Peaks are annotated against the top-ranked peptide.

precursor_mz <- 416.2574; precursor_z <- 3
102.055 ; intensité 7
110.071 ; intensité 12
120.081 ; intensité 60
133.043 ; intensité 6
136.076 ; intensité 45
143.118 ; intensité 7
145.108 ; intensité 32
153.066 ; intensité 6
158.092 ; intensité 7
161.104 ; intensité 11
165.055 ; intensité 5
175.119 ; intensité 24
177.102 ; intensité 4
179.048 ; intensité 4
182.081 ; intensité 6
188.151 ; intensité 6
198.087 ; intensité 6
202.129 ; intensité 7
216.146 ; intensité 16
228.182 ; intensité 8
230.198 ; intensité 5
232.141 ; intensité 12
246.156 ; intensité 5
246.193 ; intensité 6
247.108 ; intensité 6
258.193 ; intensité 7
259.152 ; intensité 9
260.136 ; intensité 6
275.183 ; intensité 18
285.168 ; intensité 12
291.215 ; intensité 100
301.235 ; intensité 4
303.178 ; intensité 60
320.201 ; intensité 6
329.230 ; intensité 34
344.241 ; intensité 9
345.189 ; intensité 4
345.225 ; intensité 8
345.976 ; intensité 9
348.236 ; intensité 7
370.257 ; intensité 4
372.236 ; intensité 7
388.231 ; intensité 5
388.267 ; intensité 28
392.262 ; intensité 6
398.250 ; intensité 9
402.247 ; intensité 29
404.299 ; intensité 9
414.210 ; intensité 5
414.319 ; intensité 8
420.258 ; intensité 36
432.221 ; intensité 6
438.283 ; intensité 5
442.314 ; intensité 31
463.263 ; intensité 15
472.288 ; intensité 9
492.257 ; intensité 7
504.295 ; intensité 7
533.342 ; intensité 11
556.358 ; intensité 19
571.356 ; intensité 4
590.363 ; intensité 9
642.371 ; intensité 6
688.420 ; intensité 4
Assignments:
  291.215 y1
  420.258 y2
  533.342 y3
  590.363 y4
  216.146 b1
  329.230 b2
  442.314 b3
  556.358 b4
  402.247 y2-H2O
  188.151 a1
  301.235 a2
  414.319 a3
  102.055 Imm-E
  145.108 tag ion
Candidate peptides:
1. [+144.1021]-ALLNTGLEK[+144.1021]: 0.99
Molecular formula: C50[13C]6H99N13[15N]2O16
Theoretical neutral mass: 1245.7536 Da
Precursor mass error: -2.6 ppm
Backbone bonds with an ion: 8 of 8
Source protein: Spermatogenesis-associated protein 20 (Spata20, Q80YT5)
Organism: Mus musculus
Residues the ladder does not order: none

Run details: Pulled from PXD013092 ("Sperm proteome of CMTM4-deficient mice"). Sample source (organism): Mus musculus. Digestion enzyme: trypsin. Acquisition was done on Q Exactive.